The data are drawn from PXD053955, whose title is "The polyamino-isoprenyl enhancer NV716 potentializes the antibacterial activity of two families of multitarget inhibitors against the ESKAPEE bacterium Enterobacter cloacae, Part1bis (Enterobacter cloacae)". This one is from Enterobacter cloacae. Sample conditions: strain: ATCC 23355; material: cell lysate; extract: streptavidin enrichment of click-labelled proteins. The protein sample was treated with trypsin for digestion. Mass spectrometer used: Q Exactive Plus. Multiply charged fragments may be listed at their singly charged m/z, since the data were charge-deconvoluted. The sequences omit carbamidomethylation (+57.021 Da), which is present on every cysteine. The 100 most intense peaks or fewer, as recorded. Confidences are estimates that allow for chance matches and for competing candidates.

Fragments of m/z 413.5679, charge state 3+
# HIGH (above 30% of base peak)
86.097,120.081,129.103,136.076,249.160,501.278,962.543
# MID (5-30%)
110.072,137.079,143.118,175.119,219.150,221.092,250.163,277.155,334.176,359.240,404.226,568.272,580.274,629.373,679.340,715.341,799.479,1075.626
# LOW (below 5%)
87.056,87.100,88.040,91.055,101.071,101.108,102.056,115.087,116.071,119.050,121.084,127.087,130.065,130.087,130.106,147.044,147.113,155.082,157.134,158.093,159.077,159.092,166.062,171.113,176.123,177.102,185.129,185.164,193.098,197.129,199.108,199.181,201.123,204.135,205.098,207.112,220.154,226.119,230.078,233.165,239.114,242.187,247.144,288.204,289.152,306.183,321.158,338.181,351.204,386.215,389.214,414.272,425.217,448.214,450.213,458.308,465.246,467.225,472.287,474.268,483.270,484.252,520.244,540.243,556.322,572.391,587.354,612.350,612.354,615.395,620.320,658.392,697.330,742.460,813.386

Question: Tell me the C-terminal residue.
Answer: That is arginine (R).

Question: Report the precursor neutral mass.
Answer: Taking the proton mass 1.00728 off the m/z and then multiplying by 3 gives 1237.682 Da.

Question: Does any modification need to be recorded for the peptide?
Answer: The answer is no.

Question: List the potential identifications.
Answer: YLYGIKPGATR
P(correct): 99%
Runners-up: none found

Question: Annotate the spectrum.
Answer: imm(L/I) 86.097 | imm(L/I)+i 87.100 | imm(K) 101.108 | PG-CO internal 127.087 | imm(Y) 136.076 | imm(Y)+i 137.079 | GI-CO internal 143.118 | PG internal 155.082 | y1-NH3 158.093 | GI internal 171.113 | y1 175.119 | y1+i 176.123 | YG-CO internal 193.098 | YG internal 221.092 | PGA internal 226.119 | IK internal 242.187 | a2 249.160 | a2+i 250.163 | b2 277.155 | y6-H2O^2 306.183 | LYG internal 334.176 | y4-H2O 386.215 | y4 404.226 | y5-H2O 483.270 | y5-NH3 484.252 | y5 501.278 | y6-NH3 612.350 | y6 629.373 | y7 742.460 | y8 799.479 | y9 962.543 | y10 1075.626

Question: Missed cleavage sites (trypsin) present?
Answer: Count: 0.

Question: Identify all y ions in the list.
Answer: y1, y4, y5, y6, y7, y8, y9 and y10.